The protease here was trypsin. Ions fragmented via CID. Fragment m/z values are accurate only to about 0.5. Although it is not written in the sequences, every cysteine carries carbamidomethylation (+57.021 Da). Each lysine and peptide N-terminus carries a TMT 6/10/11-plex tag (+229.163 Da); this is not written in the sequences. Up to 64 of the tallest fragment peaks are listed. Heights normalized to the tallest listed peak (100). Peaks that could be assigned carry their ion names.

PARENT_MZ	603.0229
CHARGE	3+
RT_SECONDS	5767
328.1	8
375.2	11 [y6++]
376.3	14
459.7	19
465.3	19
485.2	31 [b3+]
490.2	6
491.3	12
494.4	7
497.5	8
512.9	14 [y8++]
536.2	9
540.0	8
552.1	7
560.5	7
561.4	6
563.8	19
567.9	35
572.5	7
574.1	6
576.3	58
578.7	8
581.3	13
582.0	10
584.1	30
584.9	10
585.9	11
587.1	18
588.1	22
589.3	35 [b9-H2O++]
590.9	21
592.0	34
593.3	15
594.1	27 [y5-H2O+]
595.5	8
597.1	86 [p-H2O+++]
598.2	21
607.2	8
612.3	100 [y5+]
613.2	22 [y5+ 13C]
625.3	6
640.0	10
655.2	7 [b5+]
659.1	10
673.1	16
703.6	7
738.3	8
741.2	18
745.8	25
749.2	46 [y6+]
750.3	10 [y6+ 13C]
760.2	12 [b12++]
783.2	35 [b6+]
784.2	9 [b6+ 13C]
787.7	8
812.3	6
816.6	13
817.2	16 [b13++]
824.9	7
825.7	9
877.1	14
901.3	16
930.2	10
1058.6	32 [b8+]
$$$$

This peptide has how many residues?
14 amino acid residues.

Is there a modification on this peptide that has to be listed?
Nope.

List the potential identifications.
{"AALLGQFQHPNILR": "99%"}

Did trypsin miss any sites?
None were missed.

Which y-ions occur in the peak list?
y5, y6 and y8.